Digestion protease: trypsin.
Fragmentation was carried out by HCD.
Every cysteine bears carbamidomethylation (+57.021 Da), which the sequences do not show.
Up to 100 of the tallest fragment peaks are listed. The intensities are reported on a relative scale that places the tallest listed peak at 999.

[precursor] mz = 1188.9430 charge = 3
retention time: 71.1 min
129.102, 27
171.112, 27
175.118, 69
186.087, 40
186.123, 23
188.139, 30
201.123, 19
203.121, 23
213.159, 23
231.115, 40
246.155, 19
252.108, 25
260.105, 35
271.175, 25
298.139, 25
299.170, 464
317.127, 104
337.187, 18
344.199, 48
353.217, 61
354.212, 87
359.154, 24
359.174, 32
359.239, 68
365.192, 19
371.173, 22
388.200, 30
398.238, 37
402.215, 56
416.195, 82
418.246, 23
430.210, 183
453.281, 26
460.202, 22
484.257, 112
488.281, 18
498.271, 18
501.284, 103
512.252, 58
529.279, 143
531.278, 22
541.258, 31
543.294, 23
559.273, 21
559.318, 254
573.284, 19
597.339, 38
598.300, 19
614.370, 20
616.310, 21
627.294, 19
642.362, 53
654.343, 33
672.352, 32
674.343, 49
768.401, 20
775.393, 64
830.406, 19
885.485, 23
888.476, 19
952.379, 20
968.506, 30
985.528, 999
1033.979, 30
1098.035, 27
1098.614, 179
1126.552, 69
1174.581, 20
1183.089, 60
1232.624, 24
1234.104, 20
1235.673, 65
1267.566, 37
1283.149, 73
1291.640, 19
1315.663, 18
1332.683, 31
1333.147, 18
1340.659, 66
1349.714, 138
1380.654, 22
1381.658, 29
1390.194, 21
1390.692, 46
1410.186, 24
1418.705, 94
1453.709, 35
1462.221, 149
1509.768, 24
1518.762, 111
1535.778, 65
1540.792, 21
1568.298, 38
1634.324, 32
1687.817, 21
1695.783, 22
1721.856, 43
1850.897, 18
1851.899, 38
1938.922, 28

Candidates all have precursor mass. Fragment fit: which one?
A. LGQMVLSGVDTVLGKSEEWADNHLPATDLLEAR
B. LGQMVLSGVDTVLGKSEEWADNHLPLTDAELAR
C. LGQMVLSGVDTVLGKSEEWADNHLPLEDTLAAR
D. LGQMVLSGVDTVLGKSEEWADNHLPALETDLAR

B fits best.

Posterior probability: 99%
Explained peaks: 171.112: b2; 175.118: y1; 186.087: int(GQ); 186.123: int(GK); 201.123: int(LS); 203.121: int(MV-CO); 213.159: int(VL); 231.115: int(MV); 246.155: y2; 252.108: int(NH); 260.105: int(QM); 271.175: a3; 299.170: b3; 317.127: int(GQM); 344.199: int(MVL); 359.154: int(SGVD); 359.174: int(QMV); 359.239: y3; 365.192: int(NHL); 388.200: y7++; 402.215: a4; 416.195: int(GQMV); 430.210: b4; 488.281: y4; 501.284: a5; 512.252: b5-NH3; 529.279: b5; 559.318: y5; 614.370: a6; 627.294: int(PLTDAE); 642.362: b6; 674.343: y6; 775.393: y7; 885.485: b9; 888.476: y8; 968.506: y9-NH3; 985.528: y9; 1098.035: y19++; 1098.614: y10; 1126.552: y20++; 1174.581: y21-NH3++; 1183.089: y21++; 1232.624: y22++; 1234.104: b23++; 1235.673: y11; 1283.149: y23++; 1332.683: y12-NH3; 1340.659: y24++; 1349.714: y12; 1390.194: y25++; 1390.692: y25++ isotope; 1410.186: y26-NH3++; 1418.705: y26++; 1453.709: y27-NH3++; 1462.221: y27++; 1509.768: y28-H2O++; 1518.762: y28++; 1535.778: y14; 1568.298: y29++; 1721.856: y15; 1850.897: y16; 1851.899: y16 isotope